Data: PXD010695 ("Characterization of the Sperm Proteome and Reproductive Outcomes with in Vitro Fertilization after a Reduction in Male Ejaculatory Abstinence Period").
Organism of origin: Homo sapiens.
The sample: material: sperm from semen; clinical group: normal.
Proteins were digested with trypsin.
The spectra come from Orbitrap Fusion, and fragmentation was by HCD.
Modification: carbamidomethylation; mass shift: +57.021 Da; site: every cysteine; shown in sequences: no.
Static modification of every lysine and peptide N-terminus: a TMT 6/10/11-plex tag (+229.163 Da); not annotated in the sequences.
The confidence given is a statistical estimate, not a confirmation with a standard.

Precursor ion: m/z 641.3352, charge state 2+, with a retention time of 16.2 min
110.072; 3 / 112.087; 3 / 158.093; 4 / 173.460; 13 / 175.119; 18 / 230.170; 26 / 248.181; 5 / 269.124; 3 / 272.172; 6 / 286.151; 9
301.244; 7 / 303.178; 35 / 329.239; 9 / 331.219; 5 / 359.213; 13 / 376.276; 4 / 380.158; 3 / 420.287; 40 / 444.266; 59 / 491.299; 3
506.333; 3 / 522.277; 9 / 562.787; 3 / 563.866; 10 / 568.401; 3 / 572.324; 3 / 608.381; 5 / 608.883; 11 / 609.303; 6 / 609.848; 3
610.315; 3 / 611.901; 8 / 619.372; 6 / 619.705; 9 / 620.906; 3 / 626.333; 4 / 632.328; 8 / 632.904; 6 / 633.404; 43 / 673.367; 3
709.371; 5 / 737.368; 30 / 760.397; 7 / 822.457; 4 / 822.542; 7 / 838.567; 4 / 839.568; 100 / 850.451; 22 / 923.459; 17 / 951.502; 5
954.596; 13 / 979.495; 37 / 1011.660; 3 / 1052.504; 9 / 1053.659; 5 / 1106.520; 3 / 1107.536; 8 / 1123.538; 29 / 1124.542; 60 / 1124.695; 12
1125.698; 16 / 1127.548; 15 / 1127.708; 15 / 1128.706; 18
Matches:
- EYSQLEQR (confidence 99%)
PTMs: only the fixed ones
Chemical formula: C52[13C]4H89N14[15N]O19
Precursor mass error: -0.4 ppm
Intensity explained: 31%
Bonds covered: 7 of 7
Organism: Homo sapiens
Annotation:
* 112.087 = imm R-NH3
* 158.093 = y1-NH3
* 175.119 = y1
* 230.170 = tag ion
* 286.151 = y2-NH3
* 303.178 = y2
* 331.219 = a1
* 359.213 = b1
* 522.277 = b2
* 609.303 = b3
* 632.328 = precursor-H2O^2
* 673.367 = y5
* 709.371 = a4
* 737.368 = b4
* 760.397 = y6
* 822.457 = a5
* 850.451 = b5
* 923.459 = y7
* 951.502 = a6
* 979.495 = b6